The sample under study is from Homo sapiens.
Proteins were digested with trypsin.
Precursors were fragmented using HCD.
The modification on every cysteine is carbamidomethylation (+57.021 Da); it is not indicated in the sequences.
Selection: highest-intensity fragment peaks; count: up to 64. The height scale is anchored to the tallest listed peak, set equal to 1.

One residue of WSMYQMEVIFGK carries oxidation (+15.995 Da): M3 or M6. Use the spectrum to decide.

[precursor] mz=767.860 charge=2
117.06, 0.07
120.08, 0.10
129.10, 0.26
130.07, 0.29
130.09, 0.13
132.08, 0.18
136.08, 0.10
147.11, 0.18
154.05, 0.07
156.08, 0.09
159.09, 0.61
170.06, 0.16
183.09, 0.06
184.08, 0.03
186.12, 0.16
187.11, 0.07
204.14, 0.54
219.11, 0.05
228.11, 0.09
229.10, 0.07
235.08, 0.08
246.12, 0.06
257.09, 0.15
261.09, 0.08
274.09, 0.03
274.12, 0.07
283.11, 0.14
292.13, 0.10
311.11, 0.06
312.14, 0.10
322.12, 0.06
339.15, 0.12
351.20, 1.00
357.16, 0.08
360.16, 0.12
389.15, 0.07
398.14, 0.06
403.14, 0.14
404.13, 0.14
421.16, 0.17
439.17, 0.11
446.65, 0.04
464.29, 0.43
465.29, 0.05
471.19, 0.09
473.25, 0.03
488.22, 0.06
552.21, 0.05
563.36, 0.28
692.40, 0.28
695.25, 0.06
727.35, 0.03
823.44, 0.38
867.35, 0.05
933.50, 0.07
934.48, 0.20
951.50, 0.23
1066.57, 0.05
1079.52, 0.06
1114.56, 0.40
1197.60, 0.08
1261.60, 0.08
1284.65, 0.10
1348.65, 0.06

On the basis of y_7 at 823.44, y_8 at 951.50 and y_9 at 1114.56, the site that fits is M3, not M6. Site = M3; peptide = WSM[Oxidation]YQMEVIFGK.

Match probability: 99%
Annotation: immonium F 120.08, y_1-H2O 129.10, y_1-NH3 130.09, immonium Y 136.08, y_1 147.11, immonium W 159.09, y_2-H2O 186.12, y_2-NH3 187.11, y_2 204.14, internal-SM[Oxidation] 235.08, a_2 246.12, internal-ME 261.09, b_2 274.12, internal-M[Oxidation]Y-CO 283.11, internal-YQ 292.13, internal-M[Oxidation]Y 311.11, y_3 351.20, b_3-CH4SO 357.16, internal-MEV 360.16, internal-QME 389.15, internal-SM[Oxidation]Y 398.14, b_3-H2O 403.14, b_3 421.16, internal-M[Oxidation]YQ 439.17, y_4 464.29, internal-MEVI 473.25, internal-QMEV 488.22, internal-YQME 552.21, y_5 563.36, y_6 692.40, b_5-NH3 695.25, y_7 823.44, y_8-H2O 933.50, y_8-NH3 934.48, y_8 951.50, y_9 1114.56, y_10-CH4SO 1197.60, y_10 1261.60